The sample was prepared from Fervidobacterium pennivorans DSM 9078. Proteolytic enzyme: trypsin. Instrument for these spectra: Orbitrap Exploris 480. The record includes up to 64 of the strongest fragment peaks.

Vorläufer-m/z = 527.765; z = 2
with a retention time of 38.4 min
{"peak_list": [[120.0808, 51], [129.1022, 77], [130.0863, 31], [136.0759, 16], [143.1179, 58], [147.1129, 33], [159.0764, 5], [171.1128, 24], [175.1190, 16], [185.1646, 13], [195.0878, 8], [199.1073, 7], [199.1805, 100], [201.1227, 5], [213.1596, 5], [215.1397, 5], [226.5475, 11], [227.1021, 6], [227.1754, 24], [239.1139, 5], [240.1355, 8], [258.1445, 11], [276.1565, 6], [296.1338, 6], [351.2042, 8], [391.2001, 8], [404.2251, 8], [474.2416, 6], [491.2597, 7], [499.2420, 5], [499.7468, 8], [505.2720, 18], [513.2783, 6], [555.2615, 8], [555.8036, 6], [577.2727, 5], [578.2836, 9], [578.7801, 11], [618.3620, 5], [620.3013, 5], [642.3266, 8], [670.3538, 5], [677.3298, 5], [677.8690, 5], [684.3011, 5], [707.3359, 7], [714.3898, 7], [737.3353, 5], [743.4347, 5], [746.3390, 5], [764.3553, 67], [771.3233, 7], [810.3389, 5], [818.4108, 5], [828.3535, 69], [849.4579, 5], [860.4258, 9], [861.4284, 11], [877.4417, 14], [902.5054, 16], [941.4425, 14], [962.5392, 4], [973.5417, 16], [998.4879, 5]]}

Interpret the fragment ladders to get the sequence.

Given a precursor m/z of 527.765 and a charge of 2+, the neutral mass equals 1053.515 Da.

y-ion ladder, read starting at the C-terminus, from H2O plus a proton (19.018):
y1 147.1129: +128.0951 = K
y3 351.2042: +204.0913 = a mass that would fit F + G
y5 555.2615: +204.0573 = a mass that would fit G + M(+15.99)
y6 684.3011: +129.0396 = E
y7 771.3233: +87.0222 = S
y8 828.3535: +57.0302 = G
y9 941.4425: +113.0890 = L/I
Delta (MH+ - last y): 113.08 = L/I

Reading, N- to C-terminus: LLGSE<204.0573><204.0913>K (unresolved stretches are given as masses). Mass does not tell L from I, so L stands for either.

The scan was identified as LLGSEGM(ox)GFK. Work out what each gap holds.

204.0573 = GM(ox) (calculated 204.057)
204.0913 = GF (calculated 204.090)
Its calculated mass is 1053.516 Da, and the precursor gives 1053.515.

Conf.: confident
Labelled peaks: y1 at 147.1129, y3 at 351.2042, y5 at 555.2615, y6 at 684.3011, y7 at 771.3233, y8 at 828.3535, y9 at 941.4425, b2 at 227.1754, y1-H2O at 129.1022, y1-NH3 at 130.0863, y5-CH4SO at 491.2597, y6-CH4SO at 620.3013, y7-CH4SO at 707.3359, y8-CH4SO at 764.3553, y8-H2O at 810.3389, y9-CH4SO at 877.4417, a2 at 199.1805, int(LGS-H2O) at 240.1355, int(LGS) at 258.1445, imm(F) at 120.0808